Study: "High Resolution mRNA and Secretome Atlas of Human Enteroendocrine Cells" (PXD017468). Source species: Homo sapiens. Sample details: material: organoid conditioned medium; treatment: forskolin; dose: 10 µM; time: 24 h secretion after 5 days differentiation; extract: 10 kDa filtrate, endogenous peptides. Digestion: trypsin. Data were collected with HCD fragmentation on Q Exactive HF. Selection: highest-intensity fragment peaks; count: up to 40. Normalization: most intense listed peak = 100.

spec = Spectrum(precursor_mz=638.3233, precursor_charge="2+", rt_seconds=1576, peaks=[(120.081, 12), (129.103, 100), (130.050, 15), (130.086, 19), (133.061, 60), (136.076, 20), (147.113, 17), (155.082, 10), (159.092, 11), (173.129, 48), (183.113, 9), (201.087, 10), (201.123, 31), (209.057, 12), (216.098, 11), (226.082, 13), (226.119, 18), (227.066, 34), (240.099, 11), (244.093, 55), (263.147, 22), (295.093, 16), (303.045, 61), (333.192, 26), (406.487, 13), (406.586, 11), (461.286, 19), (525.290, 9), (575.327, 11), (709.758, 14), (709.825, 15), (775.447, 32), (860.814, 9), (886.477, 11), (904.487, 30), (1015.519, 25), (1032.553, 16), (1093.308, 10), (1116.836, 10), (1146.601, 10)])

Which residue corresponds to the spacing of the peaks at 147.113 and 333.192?
A residue mass of 186.079, that of tryptophan (W), matches the observed gap of 186.079.

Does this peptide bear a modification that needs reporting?
Negative.

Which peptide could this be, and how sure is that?
DQQESLNKWK, 99%

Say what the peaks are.
129.103: y1-18 | 244.093: b2 | 227.066: b2-17 | 775.447: y6 | 904.487: y7 | 333.192: y2 | 1015.519: y8-17 | 130.086: y1-17 | 461.286: y3 | 147.113: y1 | 1032.553: y8 | 226.082: b2-18 | 575.327: y4 | 886.477: y7-18 | 159.092: immonium W | 216.098: a2